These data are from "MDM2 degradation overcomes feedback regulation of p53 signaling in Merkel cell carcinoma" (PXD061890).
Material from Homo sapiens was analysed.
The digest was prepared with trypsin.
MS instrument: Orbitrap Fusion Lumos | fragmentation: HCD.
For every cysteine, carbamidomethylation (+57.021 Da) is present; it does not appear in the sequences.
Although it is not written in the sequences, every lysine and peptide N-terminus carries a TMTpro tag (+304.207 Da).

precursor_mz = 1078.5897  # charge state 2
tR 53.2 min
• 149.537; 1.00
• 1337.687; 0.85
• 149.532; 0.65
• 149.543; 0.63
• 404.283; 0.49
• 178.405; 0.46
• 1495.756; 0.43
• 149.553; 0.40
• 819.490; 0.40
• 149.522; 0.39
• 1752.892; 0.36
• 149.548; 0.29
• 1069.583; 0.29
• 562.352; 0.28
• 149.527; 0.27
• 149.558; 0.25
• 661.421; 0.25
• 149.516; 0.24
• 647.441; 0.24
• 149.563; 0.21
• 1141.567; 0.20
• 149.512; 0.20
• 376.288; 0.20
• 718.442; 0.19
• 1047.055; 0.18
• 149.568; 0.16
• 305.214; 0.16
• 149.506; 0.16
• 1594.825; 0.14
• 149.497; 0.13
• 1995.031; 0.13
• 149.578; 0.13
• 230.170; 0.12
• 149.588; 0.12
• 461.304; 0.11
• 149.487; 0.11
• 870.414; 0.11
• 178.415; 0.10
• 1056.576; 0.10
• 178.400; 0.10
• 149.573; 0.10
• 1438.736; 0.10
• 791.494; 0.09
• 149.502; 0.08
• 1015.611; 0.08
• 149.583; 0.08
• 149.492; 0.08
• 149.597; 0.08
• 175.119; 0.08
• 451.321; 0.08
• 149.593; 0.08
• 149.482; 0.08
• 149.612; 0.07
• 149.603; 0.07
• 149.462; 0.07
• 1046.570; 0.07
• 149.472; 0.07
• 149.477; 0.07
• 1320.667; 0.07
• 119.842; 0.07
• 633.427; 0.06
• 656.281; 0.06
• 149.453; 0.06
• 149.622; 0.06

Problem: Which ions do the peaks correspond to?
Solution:
y(1)+ +R: 175.119
y(5)+: 656.281
y(7)+ +TL: 870.414
y(10)+ +GTI: 1141.567
y(12)+ +PV: 1337.687
y(13)+ +T: 1438.736
y(14)+ +G: 1495.756
y(15)+ +V: 1594.825
y(17)+ +GT: 1752.892
b(1)+ +V: 404.283
b(2)+ +G: 461.304
b(3)+ +T: 562.352
b(4)+ +V: 661.421
b(5)+ +G: 718.442
b(6)+ +T: 819.490
b(8)+ +PV: 1015.611
y(12)-NH3+: 1320.667
a(1)+: 376.288
a(4)+: 633.427
a(6)+: 791.494
precursor-H2O++: 1069.583
whole tag: 305.214

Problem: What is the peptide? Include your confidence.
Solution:
1. VGTVGTPVGTITLSCAYR [99%]

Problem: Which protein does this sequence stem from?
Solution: Autophagy-related protein 13 (ATG13, O75143), residues 173 to 190.